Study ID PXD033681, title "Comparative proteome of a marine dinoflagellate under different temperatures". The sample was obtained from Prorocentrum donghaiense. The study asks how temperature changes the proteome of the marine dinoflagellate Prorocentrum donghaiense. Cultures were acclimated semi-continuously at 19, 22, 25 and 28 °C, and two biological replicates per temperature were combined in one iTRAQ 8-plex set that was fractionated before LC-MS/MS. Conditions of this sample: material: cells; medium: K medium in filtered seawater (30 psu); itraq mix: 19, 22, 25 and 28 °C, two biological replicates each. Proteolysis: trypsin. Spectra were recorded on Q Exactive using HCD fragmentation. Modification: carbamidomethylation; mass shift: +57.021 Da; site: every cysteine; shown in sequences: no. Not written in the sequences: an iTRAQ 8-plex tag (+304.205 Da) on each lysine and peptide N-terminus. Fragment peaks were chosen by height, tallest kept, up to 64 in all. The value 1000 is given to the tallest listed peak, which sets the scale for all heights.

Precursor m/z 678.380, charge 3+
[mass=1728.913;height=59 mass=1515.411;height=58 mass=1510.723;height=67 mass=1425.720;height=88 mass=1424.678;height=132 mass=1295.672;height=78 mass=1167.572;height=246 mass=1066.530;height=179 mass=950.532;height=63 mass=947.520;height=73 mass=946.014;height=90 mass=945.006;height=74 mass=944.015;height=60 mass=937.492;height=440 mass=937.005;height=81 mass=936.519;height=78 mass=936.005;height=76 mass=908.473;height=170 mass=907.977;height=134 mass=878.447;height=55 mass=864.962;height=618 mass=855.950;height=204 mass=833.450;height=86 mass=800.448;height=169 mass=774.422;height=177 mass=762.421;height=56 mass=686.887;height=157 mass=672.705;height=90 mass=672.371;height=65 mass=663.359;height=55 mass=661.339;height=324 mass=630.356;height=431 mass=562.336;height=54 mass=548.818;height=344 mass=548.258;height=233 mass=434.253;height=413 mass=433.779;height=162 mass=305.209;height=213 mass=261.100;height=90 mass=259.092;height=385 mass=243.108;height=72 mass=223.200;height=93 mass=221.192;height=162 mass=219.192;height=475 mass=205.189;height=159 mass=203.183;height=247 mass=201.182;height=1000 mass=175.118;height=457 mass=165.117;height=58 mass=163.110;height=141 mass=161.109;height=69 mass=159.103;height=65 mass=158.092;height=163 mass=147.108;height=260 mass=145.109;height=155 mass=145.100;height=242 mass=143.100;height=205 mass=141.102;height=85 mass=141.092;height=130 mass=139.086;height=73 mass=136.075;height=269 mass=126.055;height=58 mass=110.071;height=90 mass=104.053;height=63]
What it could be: {"EKTEYILNQMR": "secure"}
Elemental formula: C75[13C]14H149N23[15N]2O26S
Calculated mass: 2032.1237 Da
Bond coverage: 9 of 10
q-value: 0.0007
Protein match: PCI domain-containing protein (PCOR1329_LOCUS824, A0ABN9P8U8)
Ion assignments: 104.053 [imm. M] | 136.075 [imm. Y] | 158.092 [y1-NH3] | 175.118 [y1] | 305.209 [intact tag] | 433.779 [b2++] | 434.253 [b1] | 548.258 [y4] | 548.818 [b4++] | 630.356 [b5++] | 661.339 [y5] | 672.371 [prec-H2O+++] | 672.705 [prec-NH3+++] | 686.887 [b6++] | 774.422 [y6] | 800.448 [b8++] | 937.492 [y7] | 1066.530 [y8] | 1167.572 [y9]